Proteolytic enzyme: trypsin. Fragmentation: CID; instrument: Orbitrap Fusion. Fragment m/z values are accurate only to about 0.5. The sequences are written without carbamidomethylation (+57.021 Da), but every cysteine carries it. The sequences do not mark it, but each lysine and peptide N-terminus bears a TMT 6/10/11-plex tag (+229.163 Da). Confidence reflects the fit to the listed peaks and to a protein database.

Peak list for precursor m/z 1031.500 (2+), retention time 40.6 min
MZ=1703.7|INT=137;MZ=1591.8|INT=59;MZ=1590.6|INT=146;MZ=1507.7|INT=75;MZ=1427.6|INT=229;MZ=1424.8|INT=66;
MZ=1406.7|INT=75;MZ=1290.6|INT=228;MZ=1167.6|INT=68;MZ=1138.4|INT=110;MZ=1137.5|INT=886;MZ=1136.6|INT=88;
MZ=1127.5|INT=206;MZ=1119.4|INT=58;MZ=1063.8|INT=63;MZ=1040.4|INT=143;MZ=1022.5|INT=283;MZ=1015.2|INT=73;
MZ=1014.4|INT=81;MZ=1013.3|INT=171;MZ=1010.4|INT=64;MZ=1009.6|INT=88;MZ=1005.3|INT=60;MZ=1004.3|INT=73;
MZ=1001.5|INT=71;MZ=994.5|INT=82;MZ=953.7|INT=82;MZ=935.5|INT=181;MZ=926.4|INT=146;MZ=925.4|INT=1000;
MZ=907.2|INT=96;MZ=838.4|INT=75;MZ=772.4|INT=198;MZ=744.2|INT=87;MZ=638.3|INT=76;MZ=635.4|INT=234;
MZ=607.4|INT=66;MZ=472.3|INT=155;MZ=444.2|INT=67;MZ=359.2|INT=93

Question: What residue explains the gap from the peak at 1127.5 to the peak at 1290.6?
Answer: Spacing 163.1 -> tyrosine (Y), residue mass 163.1.

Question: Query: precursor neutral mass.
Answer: 2060.985 Da, where the mass equals 2 times (m/z − 1.00728).

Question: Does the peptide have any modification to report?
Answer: No, nothing to report.

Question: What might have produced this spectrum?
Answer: ELYHYSDSTVTSTSSR, 99%

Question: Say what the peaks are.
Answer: 359.2 b1; 444.2 a2; 472.3 b2; 607.4 a3; 635.4 b3; 638.3 y6; 772.4 b4; 838.4 y8; 925.4 y9; 926.4 y9 isotope; 935.5 b5; 994.5 a6; 1040.4 y10; 1119.4 b7-H2O; 1127.5 y11; 1137.5 b7; 1138.4 b7 isotope; 1290.6 y12; 1406.7 b10-H2O; 1424.8 b10; 1427.6 y13; 1507.7 b11-H2O; 1590.6 y14; 1591.8 y14 isotope; 1703.7 y15

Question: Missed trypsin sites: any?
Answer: Zero.

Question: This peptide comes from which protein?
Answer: Nidogen-2 (NID2, Q14112), residues 668 to 683.

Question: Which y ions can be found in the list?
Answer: y6, y8, y9, y10, y11, y12, y13, y14 and y15.

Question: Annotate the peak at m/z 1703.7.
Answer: The peak at m/z 1703.7 comes from y15, that is, the last 15 residues (LYHYSDSTVTSTSSR), charge 1+.